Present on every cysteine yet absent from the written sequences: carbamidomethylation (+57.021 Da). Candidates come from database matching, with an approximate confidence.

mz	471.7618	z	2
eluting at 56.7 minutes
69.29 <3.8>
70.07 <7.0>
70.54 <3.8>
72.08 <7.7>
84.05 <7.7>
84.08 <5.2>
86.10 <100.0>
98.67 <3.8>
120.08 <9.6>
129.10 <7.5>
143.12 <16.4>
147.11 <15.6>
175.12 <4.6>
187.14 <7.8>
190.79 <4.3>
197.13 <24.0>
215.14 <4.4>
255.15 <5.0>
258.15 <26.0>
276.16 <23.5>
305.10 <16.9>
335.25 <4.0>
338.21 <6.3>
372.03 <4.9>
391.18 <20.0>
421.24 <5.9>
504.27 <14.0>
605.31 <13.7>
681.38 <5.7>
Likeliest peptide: [-17.0265]-QLLTLDEK - secure, 99%
Calculated mass: 941.5070 Da
Precursor mass error: +2.2 ppm
Bond coverage: 5 of 7
Source protein: 40S ribosomal protein S9 (SMACR_05394, A0A8S8ZKU2)
Residues: 56-63
Protein's organism: Sordaria macrospora
Stretches of unproven order: Q1-L3
What each peak is: 84.05 a1; 84.08 Imm-K-NH3; 86.10 Imm-L/I; 129.10 y1-H2O; 147.11 y1; 187.14 int LT-CO; 197.13 a2; 215.14 int LT; 258.15 y2-H2O; 276.16 y2; 338.21 b3; 391.18 y3; 421.24 b4-H2O; 504.27 y4; 605.31 y5

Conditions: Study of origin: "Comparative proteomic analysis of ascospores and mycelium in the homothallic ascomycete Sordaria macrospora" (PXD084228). The sample material stems from Sordaria macrospora. Sample details: genotype: wild type; medium: SWG medium. Peptides were generated by digestion with trypsin. Spectra were recorded on Q Exactive HF using HCD fragmentation.